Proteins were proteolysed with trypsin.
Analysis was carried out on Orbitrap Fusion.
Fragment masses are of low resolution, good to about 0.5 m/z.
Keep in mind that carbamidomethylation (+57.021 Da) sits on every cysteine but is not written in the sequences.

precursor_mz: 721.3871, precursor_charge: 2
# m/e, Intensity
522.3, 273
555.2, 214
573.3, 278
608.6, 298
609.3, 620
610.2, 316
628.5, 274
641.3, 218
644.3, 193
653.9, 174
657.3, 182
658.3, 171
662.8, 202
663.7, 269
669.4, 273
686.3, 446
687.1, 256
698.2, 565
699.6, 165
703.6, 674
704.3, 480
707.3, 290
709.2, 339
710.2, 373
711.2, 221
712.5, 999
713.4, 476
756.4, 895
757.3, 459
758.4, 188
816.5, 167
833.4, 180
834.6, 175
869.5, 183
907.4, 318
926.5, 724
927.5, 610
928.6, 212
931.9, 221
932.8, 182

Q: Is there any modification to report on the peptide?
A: No, none to report.

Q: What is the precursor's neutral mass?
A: Taking the proton mass 1.00728 off the m/z and then multiplying by 2 gives 1440.760 Da.

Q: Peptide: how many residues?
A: A total of 13 residues.

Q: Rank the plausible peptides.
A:
1) SVSELGIFSTFVR - 0.99

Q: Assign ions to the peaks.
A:
m/z 522.3: y4
m/z 555.2: b6-18
m/z 573.3: b6
m/z 609.3: y5
m/z 610.2: y5 M+1
m/z 628.5: y11(2+)
m/z 686.3: b7
m/z 712.5: p-18(2+)
m/z 756.4: y6
m/z 757.3: y6 M+1
m/z 833.4: b8
m/z 869.5: y7
m/z 926.5: y8

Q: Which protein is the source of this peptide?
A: Glutathione synthetase (KP509_12G085000, A0A8T2TRH1), residues 482 to 494.

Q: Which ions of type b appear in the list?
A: b6, b7 and b8.